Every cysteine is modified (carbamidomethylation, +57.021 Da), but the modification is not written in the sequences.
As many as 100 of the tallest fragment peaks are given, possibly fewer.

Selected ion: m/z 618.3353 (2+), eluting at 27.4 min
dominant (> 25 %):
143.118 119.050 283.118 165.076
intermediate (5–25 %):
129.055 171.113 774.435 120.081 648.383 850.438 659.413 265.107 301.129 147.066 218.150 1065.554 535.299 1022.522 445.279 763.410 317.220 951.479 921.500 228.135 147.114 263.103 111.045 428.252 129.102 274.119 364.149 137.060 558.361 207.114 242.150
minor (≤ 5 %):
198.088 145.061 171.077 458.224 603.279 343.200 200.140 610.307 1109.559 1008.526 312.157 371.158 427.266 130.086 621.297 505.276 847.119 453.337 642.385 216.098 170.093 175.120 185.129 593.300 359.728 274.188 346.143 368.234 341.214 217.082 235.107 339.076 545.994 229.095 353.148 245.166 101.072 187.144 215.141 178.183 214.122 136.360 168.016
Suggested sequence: GIGSFDTLQVAK [0.99]
Modifications: none
Theoretical neutral mass: 1234.6558 Da
Intensity explained: 42%
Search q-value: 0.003
Protein: Zinc finger protein (ACA1_066080, L8GXW3)
Position in protein: 69-80
Taxon: Acanthamoeba castellanii
Measured neutral mass: 1234.656 Da
Order not shown by the fragments: G1-I2
Assigned peaks: a2 143.118; b2 171.113; y7 774.435; F immonium 120.081; y6 659.413; y2 218.150; y10 1065.554; y4 445.279; y3 317.220; y8 921.500; b3 228.135; y1 147.114; y4-NH3 428.252; y1-H2O 129.102; internal FDT 364.149; y5 558.361; internal DTLQ 458.224; internal TLQ 343.200; a3 200.140; y9 1008.526; y4-H2O 427.266; y1-NH3 130.086; y6-NH3 642.385; internal FDT-H2O 346.143; Q immonium 101.072

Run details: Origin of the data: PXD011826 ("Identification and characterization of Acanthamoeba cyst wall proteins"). Sample source (organism): Acanthamoeba castellanii str. Neff. Experimental condition: strain: Neff; material: purified mature cyst walls. Digestion was done with trypsin.